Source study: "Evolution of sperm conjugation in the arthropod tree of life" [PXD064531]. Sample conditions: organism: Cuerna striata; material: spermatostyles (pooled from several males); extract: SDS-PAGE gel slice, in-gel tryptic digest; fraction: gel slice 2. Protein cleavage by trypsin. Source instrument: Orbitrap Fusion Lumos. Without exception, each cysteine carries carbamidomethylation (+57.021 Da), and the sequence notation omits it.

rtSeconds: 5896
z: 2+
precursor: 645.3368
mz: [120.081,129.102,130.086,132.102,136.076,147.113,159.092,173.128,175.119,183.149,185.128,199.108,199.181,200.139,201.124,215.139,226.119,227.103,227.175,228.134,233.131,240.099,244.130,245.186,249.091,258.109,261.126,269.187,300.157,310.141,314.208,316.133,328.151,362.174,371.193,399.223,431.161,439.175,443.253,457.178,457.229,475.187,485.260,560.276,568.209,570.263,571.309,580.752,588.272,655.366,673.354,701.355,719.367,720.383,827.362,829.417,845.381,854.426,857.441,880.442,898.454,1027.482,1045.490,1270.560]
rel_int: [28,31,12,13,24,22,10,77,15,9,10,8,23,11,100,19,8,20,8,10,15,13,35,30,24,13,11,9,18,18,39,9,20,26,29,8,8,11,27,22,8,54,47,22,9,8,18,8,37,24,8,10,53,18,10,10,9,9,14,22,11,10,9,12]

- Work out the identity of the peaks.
  y1 +L (132.10); y2 +L (245.19); y6 (719.37); b2 +SL (201.12); b3 +L (314.21); b4 +E (443.25); b5 +Q (571.31); b8 +PET (898.45); b9 +M[+15.9949] (1045.49); y2-H2O (227.18); y6-CH4SO (655.37); y6-H2O (701.36); y7-H2O (829.42); b8-H2O (880.44); b9-H2O (1027.48); a2 (173.13); internal PET-H2O (310.14); internal PET (328.15); internal TM[+15.9949]L (362.17); internal LEQ (371.19); internal PETM[+15.9949] (475.19); internal PETM[+15.9949]L (588.27)

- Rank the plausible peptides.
  1. SLLEQPETM[+15.9949]LL	99%